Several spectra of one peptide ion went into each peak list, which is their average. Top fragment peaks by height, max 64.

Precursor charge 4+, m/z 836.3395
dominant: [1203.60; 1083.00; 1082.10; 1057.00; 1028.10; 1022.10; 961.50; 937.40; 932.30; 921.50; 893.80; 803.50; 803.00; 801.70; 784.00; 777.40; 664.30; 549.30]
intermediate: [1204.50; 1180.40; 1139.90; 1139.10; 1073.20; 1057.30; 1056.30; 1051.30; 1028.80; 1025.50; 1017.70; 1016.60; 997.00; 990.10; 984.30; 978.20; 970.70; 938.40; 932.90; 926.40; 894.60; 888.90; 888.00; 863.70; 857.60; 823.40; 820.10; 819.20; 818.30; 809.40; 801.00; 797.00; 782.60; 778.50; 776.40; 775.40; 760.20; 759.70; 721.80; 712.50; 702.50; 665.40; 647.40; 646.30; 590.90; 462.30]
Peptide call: VC[Carbamidomethyl]NHVDDC[Carbamidomethyl]SDNSDEKGC[Carbamidomethyl]GINEC[Carbamidomethyl]LDSSISR [0.99]
Modifications: carbamidomethylation on C2, carbamidomethylation on C8, carbamidomethylation on C17 and carbamidomethylation on C22
Molecular formula: C127H204N42O56S4
Bonds covered: 12 of 28
Source protein: Low-density lipoprotein receptor-related protein 2 (Lrp2, P98158)
Residues: 3095-3123
Protein's organism: Rattus norvegicus
Order taken from the database: V1-S12, D13-C17, S26-I27
Annotation: y(4) = 462.30, y(5) = 549.30, y(10) 2+ = 590.90, y(6)-H2O = 646.30, y(6) = 664.30, y(6) M+1 = 665.40, b(12) 2+ = 702.50, y(7) = 777.40, y(7) M+1 = 778.50, b(21) 3+ = 803.00, b(23) 3+ = 893.80, b(24) 3+ = 932.30, y(8) = 937.40, y(8) M+1 = 938.40, y(17) 2+ = 970.70, b(17) 2+ = 997.00, b(18) 2+ = 1025.50, b(27) 3+ = 1028.10, b(28) 3+ = 1057.00, b(19) 2+ = 1082.10, b(20) 2+ = 1139.10, y(10) = 1180.40, b(21) 2+ = 1203.60

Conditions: Biological source: Rattus norvegicus. Fragmentation method: CID. Fragment tolerance: 0.5 m/z.